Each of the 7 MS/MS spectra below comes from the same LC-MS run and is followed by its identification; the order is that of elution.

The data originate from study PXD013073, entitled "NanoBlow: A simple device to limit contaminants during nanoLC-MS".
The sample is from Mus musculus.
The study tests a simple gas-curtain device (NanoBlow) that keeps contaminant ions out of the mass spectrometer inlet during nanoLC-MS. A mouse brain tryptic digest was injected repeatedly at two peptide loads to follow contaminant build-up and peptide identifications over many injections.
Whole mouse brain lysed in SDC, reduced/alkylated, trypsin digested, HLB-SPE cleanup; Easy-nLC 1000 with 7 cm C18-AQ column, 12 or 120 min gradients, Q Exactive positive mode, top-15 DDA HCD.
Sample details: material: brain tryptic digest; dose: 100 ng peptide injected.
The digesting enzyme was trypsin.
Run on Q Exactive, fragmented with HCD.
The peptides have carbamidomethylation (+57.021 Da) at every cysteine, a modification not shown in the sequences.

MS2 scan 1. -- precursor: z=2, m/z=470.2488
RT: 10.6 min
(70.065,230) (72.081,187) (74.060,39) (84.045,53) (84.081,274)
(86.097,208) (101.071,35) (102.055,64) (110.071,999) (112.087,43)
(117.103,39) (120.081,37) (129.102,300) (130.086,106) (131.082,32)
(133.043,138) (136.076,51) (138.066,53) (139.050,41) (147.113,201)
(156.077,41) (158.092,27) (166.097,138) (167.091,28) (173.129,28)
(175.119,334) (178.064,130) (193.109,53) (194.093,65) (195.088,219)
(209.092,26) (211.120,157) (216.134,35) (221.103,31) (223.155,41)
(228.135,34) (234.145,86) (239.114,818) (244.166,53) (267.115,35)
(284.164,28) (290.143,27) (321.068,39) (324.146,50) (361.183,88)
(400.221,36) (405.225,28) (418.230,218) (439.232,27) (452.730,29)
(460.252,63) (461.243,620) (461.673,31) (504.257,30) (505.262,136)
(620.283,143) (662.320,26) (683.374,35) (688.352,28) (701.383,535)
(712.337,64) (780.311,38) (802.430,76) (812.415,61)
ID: HTPVSPSSK
Estimated probability: 99%
Precursor error: +1.0 ppm
From protein: Ankyrin-2 (Ank2, Q8C8R3)
Taxon: Mus musculus
Fragment assignments: immonium H (110.071) | b2 (239.114) | prec-H2O++ (461.243) | y7 (701.383) | y1-H2O (129.102) | immonium K-NH3 (84.081) | immonium P (70.065) | y4 (418.230) | y1 (147.113) | immonium V (72.081) | a2 (211.120) | y5 (505.262) | y1-NH3 (130.086) | y2 (234.145) | y8 (802.430) | immonium T (74.060) | y4-H2O (400.221) | y7-H2O (683.374) | y2-H2O (216.134) | b2-H2O (221.103) | b5-H2O (504.257)

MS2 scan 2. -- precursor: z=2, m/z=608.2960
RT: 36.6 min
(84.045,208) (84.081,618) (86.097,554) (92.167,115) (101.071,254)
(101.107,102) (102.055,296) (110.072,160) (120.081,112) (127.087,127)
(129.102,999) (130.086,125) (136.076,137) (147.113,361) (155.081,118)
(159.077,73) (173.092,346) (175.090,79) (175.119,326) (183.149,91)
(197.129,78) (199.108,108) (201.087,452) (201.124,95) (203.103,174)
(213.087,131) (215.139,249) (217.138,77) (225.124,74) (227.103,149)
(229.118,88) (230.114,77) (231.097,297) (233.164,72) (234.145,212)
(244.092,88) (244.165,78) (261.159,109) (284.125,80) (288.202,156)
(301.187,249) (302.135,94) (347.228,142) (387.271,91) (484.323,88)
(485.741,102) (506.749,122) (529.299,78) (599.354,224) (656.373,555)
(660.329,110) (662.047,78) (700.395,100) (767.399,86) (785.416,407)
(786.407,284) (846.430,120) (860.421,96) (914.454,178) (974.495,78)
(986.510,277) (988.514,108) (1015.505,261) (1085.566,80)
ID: AETEEGPDVLR
Estimated probability: 99%
Precursor error: -0.4 ppm
From protein: Protein transport protein Sec23A (Sec23a, Q01405)
Taxon: Mus musculus
Fragment assignments: y6 (656.373) | immonium L/I (86.097) | b2 (201.087) | y7 (785.416) | a2 (173.092) | y1 (175.119) | immonium E (102.055) | y9 (1015.505) | y5 (599.354) | immonium E-H2O (84.045) | y8 (914.454) | y2 (288.202) | b3 (302.135) | y3 (387.271) | y7-H2O (767.399) | b3-H2O (284.125)

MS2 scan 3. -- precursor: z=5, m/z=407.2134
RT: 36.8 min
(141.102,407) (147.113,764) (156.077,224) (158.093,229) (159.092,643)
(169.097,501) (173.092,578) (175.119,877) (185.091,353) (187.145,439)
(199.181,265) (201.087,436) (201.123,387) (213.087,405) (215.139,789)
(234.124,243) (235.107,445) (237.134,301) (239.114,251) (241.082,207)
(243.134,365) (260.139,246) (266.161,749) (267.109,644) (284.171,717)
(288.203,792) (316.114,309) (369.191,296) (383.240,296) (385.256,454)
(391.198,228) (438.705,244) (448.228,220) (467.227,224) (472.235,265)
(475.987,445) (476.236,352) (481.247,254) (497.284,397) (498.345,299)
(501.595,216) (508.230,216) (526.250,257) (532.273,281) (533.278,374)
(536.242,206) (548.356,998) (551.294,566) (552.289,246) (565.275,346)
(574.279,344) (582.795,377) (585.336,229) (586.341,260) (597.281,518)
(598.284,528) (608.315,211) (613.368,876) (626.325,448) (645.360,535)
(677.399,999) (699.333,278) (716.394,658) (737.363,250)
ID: IETWHKPDLGTQENVHK
Estimated probability: 90%
Precursor error: +6.5 ppm
From protein: Phosphatidylinositol transfer protein alpha isoform (Pitpna, P53810)
Taxon: Mus musculus
Fragment assignments: a2 (215.139) | y1 (147.113) | y2-H2O (266.161) | y2 (284.171) | immonium W (159.092) | y5 (626.325) | y4 (497.284) | b2 (243.134) | y3 (383.240) | y6-NH3 (737.363) | y13+++ (501.595) | y5-H2O (608.315)

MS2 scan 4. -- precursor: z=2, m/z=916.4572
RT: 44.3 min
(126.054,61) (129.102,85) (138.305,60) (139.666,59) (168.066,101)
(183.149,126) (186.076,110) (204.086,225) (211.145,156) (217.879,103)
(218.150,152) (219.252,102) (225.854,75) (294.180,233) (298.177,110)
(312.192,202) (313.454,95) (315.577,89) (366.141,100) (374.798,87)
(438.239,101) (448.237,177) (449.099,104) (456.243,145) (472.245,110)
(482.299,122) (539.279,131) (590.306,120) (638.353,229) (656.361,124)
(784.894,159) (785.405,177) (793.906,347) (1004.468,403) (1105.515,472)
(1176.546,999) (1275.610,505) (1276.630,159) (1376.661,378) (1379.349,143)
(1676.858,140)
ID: TGSPLTVATGNDQAATEAK
Estimated probability: 99%
Precursor error: +2.1 ppm
From protein: SH3-containing GRB2-like protein 3-interacting protein 1 (Sgip1, Q8VD37)
Taxon: Mus musculus
Fragment assignments: y12 (1176.546) | y13 (1275.610) | y11 (1105.515) | y10 (1004.468) | y14 (1376.661) | y16++ (793.906) | PLT-H2O internal (294.180) | b7-H2O (638.353) | PLT internal (312.192) | y16-NH3++ (785.405) | y4 (448.237) | y16-H2O++ (784.894) | PL internal (211.145) | y2 (218.150) | b5 (456.243) | b6-H2O (539.279) | PL-CO internal (183.149) | b7 (656.361) | PLTVA internal (482.299) | y6 (590.306) | SPL internal (298.177) | b5-H2O (438.239) | y1-H2O (129.102)

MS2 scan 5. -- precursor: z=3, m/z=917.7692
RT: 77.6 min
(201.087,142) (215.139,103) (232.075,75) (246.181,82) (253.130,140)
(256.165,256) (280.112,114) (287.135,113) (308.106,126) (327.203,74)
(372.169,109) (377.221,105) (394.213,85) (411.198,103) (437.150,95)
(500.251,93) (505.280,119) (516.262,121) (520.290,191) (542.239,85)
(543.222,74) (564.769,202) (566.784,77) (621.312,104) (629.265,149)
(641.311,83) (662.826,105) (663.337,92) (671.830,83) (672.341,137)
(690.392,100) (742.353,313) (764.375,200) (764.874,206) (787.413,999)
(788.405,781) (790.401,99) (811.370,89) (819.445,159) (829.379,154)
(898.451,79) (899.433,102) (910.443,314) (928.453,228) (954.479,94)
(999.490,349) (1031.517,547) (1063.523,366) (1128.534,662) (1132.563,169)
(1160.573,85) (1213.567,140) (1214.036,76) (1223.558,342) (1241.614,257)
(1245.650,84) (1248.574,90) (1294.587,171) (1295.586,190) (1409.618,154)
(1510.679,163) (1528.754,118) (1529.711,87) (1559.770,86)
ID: AALANEDCPHIDQALTPDEGLPFTR
Estimated probability: 90%
Precursor error: -4.1 ppm
From protein: Isoform 2 of Voltage-gated potassium channel KCNC1 (Kcnc1, P15388-3)
Taxon: Mus musculus
Fragment assignments: y9 (1031.517) | b3 (256.165) | y4 (520.290) | y10 (1132.563) | y9++ (516.262) | y6 (690.392) | y22++ (1248.574) | y14 (1559.770) | y11 (1245.650) | y10++ (566.784) | b4 (327.203)
Probable co-eluting peptide: AYHEQLSVAEITNACFEPANQMVK, 3+, precursor 917.44. Ions: y2 (246.181) | b3 (372.169) | y3 (377.221) | y4 (505.280) | b5 (629.265) | b6 (742.353) | y7 (787.413) | b7 (829.379) | b8 (928.453) | b9 (999.490) | y9 (1063.523) | b10 (1128.534) | y10 (1223.558) | b11 (1241.614) | y11 (1294.587)

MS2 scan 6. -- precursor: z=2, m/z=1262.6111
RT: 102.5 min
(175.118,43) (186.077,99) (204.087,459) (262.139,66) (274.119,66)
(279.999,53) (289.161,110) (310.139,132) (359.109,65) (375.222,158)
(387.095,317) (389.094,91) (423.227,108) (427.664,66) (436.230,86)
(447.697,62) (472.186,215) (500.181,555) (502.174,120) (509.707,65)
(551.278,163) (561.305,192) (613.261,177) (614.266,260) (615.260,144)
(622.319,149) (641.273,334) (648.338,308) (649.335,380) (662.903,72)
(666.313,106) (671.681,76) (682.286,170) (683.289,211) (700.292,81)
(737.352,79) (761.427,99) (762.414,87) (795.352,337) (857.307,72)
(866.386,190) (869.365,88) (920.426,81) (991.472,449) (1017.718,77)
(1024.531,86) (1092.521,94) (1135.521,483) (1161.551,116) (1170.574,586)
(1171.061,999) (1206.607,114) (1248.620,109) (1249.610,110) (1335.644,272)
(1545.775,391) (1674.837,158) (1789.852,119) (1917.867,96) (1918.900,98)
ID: [+42.0106]-AAPPDLQDEPLSLGSPGSQWFGGR
Estimated probability: 99%
Precursor error: +1.8 ppm
From protein: Reticulon-1 (Rtn1, Q8K0T0)
Taxon: Mus musculus
Fragment assignments: y22++ (1170.574) | y11 (1135.521) | y9 (991.472) | y15 (1545.775) | y13 (1335.644) | PPDLQ internal (551.278) | y16 (1674.837) | y5 (622.319) | PPD internal (310.139) | y17 (1789.852) | y22-H2O++ (1161.551) | y3 (289.161) | y12 (1248.620) | PPDL internal (423.227) | PPDLQD internal (666.313) | y4 (436.230) | y1 (175.118)

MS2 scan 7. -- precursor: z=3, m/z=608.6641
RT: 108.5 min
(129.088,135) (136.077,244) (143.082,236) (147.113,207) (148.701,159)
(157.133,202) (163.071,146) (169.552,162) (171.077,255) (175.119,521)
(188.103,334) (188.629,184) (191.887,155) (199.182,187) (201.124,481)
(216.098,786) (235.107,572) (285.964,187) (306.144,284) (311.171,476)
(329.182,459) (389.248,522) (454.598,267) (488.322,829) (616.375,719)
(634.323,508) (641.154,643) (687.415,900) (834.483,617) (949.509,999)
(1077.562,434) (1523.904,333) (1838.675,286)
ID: NTIYAALQDFAQVTLR
Estimated probability: 99%
Precursor error: +7.0 ppm
From protein: Cytoplasmic FMR1-interacting protein 2 (Cyfip2, Q5SQX6)
Taxon: Mus musculus
Fragment assignments: y8 (949.509) | y6 (687.415) | y4 (488.322) | b2 (216.098) | y5 (616.375) | y7 (834.483) | YA internal (235.107) | y3 (389.248) | y1 (175.119) | b6 (634.323) | VT internal (201.124) | b3-H2O (311.171) | b3 (329.182) | y9 (1077.562) | a2 (188.103) | YAA internal (306.144) | immonium Y (136.077) | AA internal (143.082)